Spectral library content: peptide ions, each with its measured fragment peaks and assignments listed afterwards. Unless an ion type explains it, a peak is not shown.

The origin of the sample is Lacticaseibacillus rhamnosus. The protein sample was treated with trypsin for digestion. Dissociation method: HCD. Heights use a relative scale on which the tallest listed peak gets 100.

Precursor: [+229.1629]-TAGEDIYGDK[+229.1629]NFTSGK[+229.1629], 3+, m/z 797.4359
230.170	86	cleaved tag
331.218	24	b1
376.276	29	y1
402.254	13	b2
520.330	16	y3
588.319	13	b4
620.377	100	y7^2
703.346	48	b5
706.403	15	y9^2
787.933	13	y10^2
788.435	14	a6
791.426	32	p-H2O^3
791.760	51	p-NH3^3
811.923	14	b11^2
812.427	18	b11^2 13C
816.431	12	b6
844.474	43	y11^2
882.488	14	y6
995.019	12	y14^2
995.514	17	y14^2 13C
1030.539	21	y15^2
1151.542	38	b9
Assignment confidence: 0.99